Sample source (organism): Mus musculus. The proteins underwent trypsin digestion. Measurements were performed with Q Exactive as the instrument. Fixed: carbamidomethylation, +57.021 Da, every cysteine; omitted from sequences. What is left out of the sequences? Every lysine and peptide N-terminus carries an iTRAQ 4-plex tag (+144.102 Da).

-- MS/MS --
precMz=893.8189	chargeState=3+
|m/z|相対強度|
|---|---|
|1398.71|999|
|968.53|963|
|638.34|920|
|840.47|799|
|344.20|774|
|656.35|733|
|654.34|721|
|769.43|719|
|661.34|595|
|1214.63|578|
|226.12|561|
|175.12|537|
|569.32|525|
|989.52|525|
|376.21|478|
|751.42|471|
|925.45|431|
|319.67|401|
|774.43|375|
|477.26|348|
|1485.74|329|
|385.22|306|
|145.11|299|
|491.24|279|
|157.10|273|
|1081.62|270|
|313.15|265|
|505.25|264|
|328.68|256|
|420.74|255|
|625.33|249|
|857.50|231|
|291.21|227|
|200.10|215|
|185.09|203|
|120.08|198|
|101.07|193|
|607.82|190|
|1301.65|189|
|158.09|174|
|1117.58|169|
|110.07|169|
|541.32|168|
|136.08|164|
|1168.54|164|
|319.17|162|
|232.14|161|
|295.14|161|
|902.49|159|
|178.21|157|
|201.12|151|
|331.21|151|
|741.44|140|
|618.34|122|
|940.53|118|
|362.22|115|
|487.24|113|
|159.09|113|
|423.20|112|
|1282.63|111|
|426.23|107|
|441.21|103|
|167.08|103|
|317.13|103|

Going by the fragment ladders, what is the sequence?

The neutral mass calculated from the precursor m/z 893.8189 and charge 3+ is 2678.435 Da.

Start at 19.018 (water plus a proton) and follow the y series from the C-terminus:
y1 175.12: +156.10 = R
y ion 331.21: +156.09 = tentatively R, or G + V, order unknown
y ion 491.24: +160.03 = C(+57.02)
y ion 661.34: +170.10 = tentatively A + V, or G + L/I, order unknown
y ion 774.43: +113.09 = L/I
y ion 902.49: +128.06 = Q
y ion 989.52: +87.03 = S
y ion 1117.58: +128.06 = Q
y ion 1214.63: +97.05 = P
y ion 1301.65: +87.02 = S
y ion 1398.71: +97.06 = P
y ion 1485.74: +87.03 = S
Interval from the last y ion to the full peptide (MH+): 1193.70 = residues left unassigned

b series, read from the N-terminus, starting from a proton (1.007):
b2 344.20: +343.19 = tentatively A + Q, after taking off the terminal +144.10, order unknown
b4 569.32: +225.12 = tentatively P + Q, order unknown
b5 656.35: +87.03 = S
b6 769.43: +113.08 = L/I
b7 840.47: +71.04 = A
b8 968.53: +128.06 = Q
b9 1081.62: +113.09 = L/I

From b 1081.62, y 1485.74 and the neutral mass: 113.09 = L/I

Combined: [343.19][225.12]SLAQLLSPSPQSQL[170.10]C[156.09]R. These steps give only the mass of each gap. Mass does not tell L from I, so L stands for either.

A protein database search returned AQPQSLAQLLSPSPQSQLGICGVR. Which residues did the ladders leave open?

[iTRAQ4plex]-AQ weighs 343.198, for the gap of 343.19.
PQ weighs 225.111, for the gap of 225.12.
GI weighs 170.106, for the gap of 170.10.
GV weighs 156.090, for the gap of 156.09.
Its calculated mass is 2678.430 Da, and the precursor gives 2678.435.

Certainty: secure, 99%
Labelled peaks:
immonium Q: 101.07
intact tag: 145.11
GV internal: 157.10
y(1)-NH3: 158.09
SP-H2O internal: 167.08
y(1): 175.12
SP internal: 185.09
AQ internal: 200.10
SL internal: 201.12
QP internal: 226.12
PQS-H2O internal: 295.14
PQS internal: 313.15
CGV internal: 317.13
y(3): 331.21
b(2): 344.20
PQSL internal: 426.23
QPQS internal: 441.21
y(4): 491.24
b(4): 569.32
y(11)²⁺: 607.82
PQSLAQ internal: 625.33
b(5)-H2O: 638.34
b(5): 656.35
y(6): 661.34
a(6): 741.44
b(6)-H2O: 751.42
b(6): 769.43
y(7): 774.43
b(7): 840.47
y(8): 902.49
a(8): 940.53
b(8): 968.53
y(9): 989.52
b(9): 1081.62
y(10): 1117.58
y(11): 1214.63
y(12): 1301.65
y(13): 1398.71
y(14): 1485.74